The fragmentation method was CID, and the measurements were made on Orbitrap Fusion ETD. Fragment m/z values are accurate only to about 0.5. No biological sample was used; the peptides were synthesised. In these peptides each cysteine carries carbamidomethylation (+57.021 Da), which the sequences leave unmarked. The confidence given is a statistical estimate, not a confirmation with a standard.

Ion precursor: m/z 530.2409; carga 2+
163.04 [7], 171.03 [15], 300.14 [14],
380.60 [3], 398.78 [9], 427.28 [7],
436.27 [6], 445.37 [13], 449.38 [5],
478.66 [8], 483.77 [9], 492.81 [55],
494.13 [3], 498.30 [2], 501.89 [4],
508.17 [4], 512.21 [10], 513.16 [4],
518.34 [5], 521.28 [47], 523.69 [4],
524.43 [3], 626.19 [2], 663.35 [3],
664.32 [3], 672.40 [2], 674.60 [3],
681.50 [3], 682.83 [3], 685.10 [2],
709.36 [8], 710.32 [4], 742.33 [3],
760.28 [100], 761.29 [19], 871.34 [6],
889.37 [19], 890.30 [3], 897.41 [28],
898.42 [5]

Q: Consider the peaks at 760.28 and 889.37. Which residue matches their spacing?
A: The peaks are 129.09 apart, matching glutamate (E) with residue mass 129.04.

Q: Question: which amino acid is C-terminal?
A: Glycine, symbol G.

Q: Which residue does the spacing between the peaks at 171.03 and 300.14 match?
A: A difference of 129.11 is observed; it matches glutamate (E), residue mass 129.04.

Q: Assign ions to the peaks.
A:
163.04: y2 +SG
760.28: y7
380.60: y7++
889.37: y8 +E
445.37: y8++
501.89: y9++ +L
171.03: b2 +GL
300.14: b3 +E
897.41: b8
742.33: y7-H2O
871.34: y8-H2O
508.17: b5-H2O
483.77: b9-H2O++
498.30: a5
492.81: b9++ or y9-H2O++
521.28: parent-H2O++
761.29: y7 isotope
890.30: y8 isotope
898.42: b8 isotope

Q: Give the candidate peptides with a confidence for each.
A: GLEPEHSFSG
Assignment confidence: secure
Lower-ranked matches: none

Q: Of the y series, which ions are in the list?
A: y2, y7, y8 and y9.